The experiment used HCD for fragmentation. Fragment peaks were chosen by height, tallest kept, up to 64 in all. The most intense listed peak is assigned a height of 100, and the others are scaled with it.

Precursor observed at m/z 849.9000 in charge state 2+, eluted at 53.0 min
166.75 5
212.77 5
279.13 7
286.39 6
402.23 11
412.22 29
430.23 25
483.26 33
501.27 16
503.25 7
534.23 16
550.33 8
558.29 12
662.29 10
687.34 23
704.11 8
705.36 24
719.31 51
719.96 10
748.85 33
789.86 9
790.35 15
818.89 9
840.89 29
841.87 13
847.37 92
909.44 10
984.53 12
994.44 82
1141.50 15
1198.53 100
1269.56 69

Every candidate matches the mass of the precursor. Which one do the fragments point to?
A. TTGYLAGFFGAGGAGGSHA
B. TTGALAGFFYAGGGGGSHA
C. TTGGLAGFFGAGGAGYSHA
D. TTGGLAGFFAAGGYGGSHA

Best fit: C
How many b and y ions does each candidate match? 1 for A, 1 for B, 15 for C and 10 for D.

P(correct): 90%
Annotated peaks: y5 = 534.23 | y7 = 662.29 | y8 = 719.31 | y9 = 790.35 | y10 = 847.37 | y11 = 994.44 | y12 = 1141.50 | y13 = 1198.53 | y14 = 1269.56 | y17++ = 748.85 | b5 = 430.23 | b6 = 501.27 | b7 = 558.29 | b8 = 705.36 | b10 = 909.44 | b5-H2O = 412.22 | b6-H2O = 483.26 | b8-H2O = 687.34 | a5 = 402.23 | prec-H2O++ = 840.89